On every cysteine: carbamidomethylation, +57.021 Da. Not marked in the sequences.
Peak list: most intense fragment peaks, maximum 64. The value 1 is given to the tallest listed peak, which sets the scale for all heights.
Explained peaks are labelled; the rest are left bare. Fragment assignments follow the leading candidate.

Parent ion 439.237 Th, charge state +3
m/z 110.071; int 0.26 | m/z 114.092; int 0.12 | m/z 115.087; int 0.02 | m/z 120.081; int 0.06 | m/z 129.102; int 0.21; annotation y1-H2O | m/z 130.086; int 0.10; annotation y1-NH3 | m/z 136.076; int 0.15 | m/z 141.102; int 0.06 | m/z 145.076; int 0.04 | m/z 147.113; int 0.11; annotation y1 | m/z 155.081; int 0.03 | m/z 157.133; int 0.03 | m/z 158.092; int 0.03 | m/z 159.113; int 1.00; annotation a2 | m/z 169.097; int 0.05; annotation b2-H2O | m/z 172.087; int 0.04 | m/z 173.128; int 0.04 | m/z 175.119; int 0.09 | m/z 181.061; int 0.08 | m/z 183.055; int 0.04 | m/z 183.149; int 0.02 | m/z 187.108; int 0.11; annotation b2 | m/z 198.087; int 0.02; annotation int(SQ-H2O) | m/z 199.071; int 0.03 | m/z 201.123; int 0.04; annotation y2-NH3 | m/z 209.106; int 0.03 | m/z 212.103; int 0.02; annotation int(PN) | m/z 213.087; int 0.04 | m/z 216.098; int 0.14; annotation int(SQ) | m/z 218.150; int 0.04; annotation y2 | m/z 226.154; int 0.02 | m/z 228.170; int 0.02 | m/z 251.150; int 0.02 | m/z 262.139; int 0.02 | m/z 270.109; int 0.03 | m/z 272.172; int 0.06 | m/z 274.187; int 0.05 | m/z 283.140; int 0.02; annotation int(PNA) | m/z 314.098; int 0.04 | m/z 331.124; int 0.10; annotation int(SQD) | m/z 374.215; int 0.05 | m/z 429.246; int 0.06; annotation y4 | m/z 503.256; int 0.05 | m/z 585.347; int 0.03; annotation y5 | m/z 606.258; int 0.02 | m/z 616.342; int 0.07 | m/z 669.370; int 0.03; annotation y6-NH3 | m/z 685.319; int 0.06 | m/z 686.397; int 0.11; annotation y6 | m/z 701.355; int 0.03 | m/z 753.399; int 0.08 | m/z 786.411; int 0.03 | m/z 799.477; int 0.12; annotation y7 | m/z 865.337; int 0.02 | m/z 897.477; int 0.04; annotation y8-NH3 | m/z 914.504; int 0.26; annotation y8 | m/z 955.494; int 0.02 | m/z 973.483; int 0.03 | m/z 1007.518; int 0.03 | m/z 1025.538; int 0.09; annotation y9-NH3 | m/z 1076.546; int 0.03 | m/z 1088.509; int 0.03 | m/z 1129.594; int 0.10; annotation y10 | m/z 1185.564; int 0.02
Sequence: SVSQDLTRPNAK (0.99)
PTMs: none; Molecular formula: C54H94N18O20; Theoretical neutral mass: 1314.6892 Da; Share of listed intensity explained: 58%; Bonds covered: 8 of 11

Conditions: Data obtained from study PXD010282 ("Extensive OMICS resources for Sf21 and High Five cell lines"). The study's record names Spodoptera frugiperda and Trichoplusia ni. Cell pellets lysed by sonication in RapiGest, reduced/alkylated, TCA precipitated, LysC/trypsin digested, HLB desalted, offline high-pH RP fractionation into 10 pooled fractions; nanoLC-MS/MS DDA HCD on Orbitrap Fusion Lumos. Sample conditions: strain: Sf21; material: cells; extract: tryptic peptides, high pH reversed-phase prefractionated; method: MaxQuant Andromeda peak list, HCD FTMS. Cleavage enzyme: trypsin. Processing: isotope clusters collapsed and converted to charge 1; other peaks left as measured.